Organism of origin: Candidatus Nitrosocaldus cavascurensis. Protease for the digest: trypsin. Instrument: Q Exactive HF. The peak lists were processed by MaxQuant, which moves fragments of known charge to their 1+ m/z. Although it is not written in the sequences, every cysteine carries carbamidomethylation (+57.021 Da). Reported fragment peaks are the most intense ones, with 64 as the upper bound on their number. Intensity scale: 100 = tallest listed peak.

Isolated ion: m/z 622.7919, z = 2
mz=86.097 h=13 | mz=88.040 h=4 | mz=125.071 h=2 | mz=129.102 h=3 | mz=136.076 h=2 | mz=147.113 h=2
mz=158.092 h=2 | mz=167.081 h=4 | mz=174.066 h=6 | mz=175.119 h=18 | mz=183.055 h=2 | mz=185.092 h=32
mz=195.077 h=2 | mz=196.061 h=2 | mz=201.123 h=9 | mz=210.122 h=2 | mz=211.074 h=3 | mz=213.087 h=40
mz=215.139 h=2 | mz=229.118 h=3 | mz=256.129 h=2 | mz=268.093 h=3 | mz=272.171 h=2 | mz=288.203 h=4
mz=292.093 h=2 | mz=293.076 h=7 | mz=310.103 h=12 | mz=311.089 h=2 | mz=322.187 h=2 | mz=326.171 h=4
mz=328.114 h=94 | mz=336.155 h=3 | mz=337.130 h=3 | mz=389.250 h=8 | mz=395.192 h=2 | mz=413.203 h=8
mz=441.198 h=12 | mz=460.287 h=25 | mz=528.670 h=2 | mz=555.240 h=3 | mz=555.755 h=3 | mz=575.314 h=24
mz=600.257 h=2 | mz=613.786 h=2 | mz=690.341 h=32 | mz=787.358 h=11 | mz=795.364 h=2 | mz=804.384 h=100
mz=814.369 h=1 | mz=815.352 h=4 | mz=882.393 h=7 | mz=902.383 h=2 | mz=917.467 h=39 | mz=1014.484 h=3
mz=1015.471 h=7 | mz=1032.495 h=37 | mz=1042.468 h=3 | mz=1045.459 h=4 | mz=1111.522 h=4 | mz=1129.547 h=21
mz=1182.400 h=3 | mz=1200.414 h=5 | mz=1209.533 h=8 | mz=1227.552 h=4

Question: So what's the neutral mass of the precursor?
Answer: It is 1243.569 Da, since (m/z − 1.00728) × 2 gives that value.

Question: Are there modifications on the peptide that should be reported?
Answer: No modification to report.

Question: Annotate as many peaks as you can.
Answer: {"175.119": "y1 +R", "288.203": "y2 +I", "389.250": "y3 +T", "460.287": "y4 +A", "575.314": "y5 +D", "690.341": "y6 +D", "804.384": "y7 +N", "917.467": "y8 +L", "1032.495": "y9 +D", "1129.547": "y10 +P", "213.087": "b2 +DP", "328.114": "b3 +D", "441.198": "b4 +L", "555.240": "b5 +N", "158.092": "y1-NH3", "787.358": "y7-NH3", "1014.484": "y9-H2O", "1015.471": "y9-NH3", "195.077": "b2-H2O", "310.103": "b3-H2O", "88.040": "a1", "185.092": "a2", "413.203": "a4", "613.786": "precursor-H2O++", "201.123": "internal DL-CO", "215.139": "internal TI", "229.118": "internal DL", "326.171": "internal PDL", "86.097": "immonium L/I"}

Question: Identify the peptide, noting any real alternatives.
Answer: DPDLNDDATIR
Posterior probability: 99%

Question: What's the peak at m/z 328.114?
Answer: m/z: 328.114 | Ion: b3 | Description: the first 3 residues (DPD), charge 1+